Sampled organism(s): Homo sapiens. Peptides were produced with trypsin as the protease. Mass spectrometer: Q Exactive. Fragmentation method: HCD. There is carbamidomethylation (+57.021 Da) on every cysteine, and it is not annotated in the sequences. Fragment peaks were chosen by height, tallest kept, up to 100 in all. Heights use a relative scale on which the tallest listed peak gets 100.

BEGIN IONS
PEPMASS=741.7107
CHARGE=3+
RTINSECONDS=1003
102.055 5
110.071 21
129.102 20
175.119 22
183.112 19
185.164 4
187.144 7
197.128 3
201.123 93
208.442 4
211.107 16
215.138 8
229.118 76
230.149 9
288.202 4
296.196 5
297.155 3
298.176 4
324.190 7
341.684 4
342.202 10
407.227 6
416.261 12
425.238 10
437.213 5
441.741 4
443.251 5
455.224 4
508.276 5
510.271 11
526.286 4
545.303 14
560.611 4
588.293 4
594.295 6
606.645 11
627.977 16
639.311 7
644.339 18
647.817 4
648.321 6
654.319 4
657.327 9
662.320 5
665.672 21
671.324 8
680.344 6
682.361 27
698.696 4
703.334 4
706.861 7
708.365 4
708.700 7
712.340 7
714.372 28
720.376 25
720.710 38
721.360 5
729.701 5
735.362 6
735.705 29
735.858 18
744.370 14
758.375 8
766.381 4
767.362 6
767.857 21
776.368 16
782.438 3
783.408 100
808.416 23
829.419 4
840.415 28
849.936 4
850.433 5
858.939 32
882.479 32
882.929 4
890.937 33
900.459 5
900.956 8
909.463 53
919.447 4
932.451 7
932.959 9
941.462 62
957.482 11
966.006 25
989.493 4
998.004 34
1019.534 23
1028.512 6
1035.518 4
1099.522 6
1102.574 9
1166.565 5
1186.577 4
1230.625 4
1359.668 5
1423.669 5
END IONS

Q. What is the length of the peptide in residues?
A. It contains 18 residues.

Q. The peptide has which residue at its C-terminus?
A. That is arginine (R).

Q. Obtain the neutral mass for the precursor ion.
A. First m/z − 1.00728, then × 3: 2222.110 Da.

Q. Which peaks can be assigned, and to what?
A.
* 175.119 = y1
* 288.202 = y2
* 416.261 = y3
* 545.303 = y4
* 682.361 = y5
* 341.684 = y5++
* 783.408 = y6
* 882.479 = y7
* 441.741 = y7++
* 1019.534 = y8
* 510.271 = y8++
* 1166.565 = y9
* 647.817 = y10++
* 1423.669 = y11
* 712.340 = y11++
* 776.368 = y12++
* 840.415 = y13++
* 890.937 = y14++
* 941.462 = y15++
* 627.977 = y15+++
* 998.004 = y16++
* 665.672 = y16+++
* 698.696 = y17+++
* 229.118 = b2
* 342.202 = b3
* 443.251 = b4
* 671.324 = b11++
* 766.381 = y6-NH3
* 1102.574 = y9-CH4SO
* 1230.625 = y10-CH4SO
* 1359.668 = y11-CH4SO
* 680.344 = y11-CH4SO++
* 703.334 = y11-H2O++
* 744.370 = y12-CH4SO++
* 767.362 = y12-H2O++
* 767.857 = y12-NH3++
* 808.416 = y13-CH4SO++
* 858.939 = y14-CH4SO++
* 909.463 = y15-CH4SO++
* 932.451 = y15-H2O++
* 966.006 = y16-CH4SO++
* 989.493 = y16-NH3++
* 211.107 = b2-H2O
* 324.190 = b3-H2O
* 425.238 = b4-H2O
* 526.286 = b5-H2O
* 782.438 = b7-H2O
* 1186.577 = b10-H2O
* 662.320 = b11-H2O++
* 102.055 = a1
* 201.123 = a2
* 720.376 = precursor-CH4SO+++
* 735.705 = precursor-H2O+++
* 187.144 = internal IT-CO
* 197.128 = internal IT-H2O
* 215.138 = internal IT
* 230.149 = internal TK
* 110.071 = immonium H
* 648.321 = y10++ M+1
* 720.710 = precursor-CH4SO+++ M+1
* 932.959 = y15-H2O++ M+1

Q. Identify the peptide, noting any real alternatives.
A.
1. EVITTKQEQM(ox)HVTHEQIR 99%